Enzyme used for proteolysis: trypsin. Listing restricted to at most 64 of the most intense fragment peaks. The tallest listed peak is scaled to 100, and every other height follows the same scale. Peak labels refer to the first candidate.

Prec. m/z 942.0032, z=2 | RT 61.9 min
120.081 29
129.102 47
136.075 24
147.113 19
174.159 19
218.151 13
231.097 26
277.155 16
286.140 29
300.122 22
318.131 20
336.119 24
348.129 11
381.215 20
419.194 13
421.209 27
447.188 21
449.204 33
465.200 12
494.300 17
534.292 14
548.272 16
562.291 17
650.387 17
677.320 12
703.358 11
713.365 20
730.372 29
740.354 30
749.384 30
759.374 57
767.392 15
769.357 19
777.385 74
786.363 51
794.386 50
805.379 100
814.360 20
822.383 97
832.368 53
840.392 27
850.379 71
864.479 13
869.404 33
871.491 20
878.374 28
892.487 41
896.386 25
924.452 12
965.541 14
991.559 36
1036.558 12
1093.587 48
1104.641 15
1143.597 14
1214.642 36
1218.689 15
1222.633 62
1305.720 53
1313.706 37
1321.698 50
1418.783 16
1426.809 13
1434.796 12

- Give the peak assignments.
  1305.720 [y12], 129.102 [y1-H2O], 892.487 [y8], 991.559 [y9], 120.081 [imm. F], 231.097 [b2], 136.075 [imm. Y], 300.122 [b3-H2O], 447.188 [b4-H2O], 381.215 [y3], 318.131 [b3], 147.113 [y1], 494.300 [y4], 650.387 [y6], 1418.783 [y13], 1218.689 [y11], 1104.641 [y10], 218.151 [y2], 465.200 [b4]

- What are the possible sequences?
  TESFISNLVNQGVIYAK 99%

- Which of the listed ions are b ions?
  b2, b3 and b4.

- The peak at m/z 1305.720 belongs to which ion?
  m/z 1305.720 is identified as y12, representing the last 12 residues (SNLVNQGVIYAK), charge 1+.